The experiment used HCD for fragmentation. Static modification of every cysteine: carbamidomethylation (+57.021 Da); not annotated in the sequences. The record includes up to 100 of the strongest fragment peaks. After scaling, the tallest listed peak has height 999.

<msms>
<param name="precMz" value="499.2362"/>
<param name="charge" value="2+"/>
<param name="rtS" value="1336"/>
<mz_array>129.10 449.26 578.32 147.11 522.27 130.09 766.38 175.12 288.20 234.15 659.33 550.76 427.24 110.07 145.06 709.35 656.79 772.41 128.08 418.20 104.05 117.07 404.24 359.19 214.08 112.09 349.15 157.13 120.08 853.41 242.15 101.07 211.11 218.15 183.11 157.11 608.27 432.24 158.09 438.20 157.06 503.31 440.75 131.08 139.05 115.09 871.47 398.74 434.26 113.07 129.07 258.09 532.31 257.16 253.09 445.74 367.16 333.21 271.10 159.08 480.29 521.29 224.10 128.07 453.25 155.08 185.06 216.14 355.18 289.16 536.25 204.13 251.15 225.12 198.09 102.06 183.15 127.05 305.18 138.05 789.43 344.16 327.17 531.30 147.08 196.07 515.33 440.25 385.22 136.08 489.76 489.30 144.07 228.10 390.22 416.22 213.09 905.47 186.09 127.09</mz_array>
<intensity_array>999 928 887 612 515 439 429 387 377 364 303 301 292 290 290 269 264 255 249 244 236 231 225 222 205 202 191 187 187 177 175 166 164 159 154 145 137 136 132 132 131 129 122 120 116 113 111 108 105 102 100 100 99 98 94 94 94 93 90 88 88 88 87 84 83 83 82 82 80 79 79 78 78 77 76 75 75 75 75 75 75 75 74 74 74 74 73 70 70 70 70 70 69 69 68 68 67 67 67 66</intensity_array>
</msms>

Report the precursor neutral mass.
First m/z − 1.00728, then × 2: 996.458 Da.

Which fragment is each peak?
ion	m/z
y1-H2O	129.10
y6	578.32
y1	147.11
y1-NH3	130.09
y8	766.38
y2	234.15
b2	145.06
y7	709.35
y9-H2O^2	418.20
immonium M	104.05
a2	117.07
b3-H2O	214.08
y9	853.41
y4	434.26
y3	333.21
b4-H2O	271.10
y5	521.29
y2-H2O	216.14
y7^2	355.18
b2-H2O	127.05

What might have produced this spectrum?
- GSSGMGSTVSK | 0.99

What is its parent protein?
Replication protein A 70 kDa DNA-binding subunit (RPA1, P27694), residues 147 to 157.

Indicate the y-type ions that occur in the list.
y1, y2, y3, y4, y5, y6, y7, y8 and y9.

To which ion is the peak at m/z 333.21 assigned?
mz=333.21; ion=y3; description=the last 3 residues (VSK), charge 1+

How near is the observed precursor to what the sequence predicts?
A theoretical m/z of 499.2346 puts the error at +3.2 ppm.